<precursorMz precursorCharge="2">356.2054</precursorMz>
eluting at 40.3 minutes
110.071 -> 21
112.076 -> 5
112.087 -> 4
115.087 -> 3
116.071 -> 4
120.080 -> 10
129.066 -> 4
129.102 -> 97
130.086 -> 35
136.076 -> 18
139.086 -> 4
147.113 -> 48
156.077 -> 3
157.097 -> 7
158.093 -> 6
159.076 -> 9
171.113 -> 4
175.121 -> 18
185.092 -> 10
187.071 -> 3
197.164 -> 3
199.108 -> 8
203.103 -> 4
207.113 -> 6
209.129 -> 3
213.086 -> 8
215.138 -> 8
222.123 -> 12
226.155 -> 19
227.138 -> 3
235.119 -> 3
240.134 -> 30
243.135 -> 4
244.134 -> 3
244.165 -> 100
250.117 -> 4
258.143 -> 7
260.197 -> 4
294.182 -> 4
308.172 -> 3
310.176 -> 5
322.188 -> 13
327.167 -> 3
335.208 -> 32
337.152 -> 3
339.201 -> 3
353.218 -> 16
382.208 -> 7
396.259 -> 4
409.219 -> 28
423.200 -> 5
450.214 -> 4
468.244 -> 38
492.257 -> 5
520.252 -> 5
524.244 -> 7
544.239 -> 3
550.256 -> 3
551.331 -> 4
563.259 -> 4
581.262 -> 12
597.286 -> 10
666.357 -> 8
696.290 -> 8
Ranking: {"SSPVPPK": "tentative"}
Precursor neutral mass: 710.396 Da
Fragment matches:
ion	m/z
y1	147.11
y2	244.17
b5	468.24
y1-H2O	129.10
y1-NH3	130.09
y2-H2O	226.16
y2-NH3	227.14
a3	244.13
int(PVP)	294.18

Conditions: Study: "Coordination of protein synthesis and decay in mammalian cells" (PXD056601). Sample: Mus musculus. Digestion of the proteins employed trypsin. Mass spectrometer Orbitrap Exploris 480, fragmentation HCD.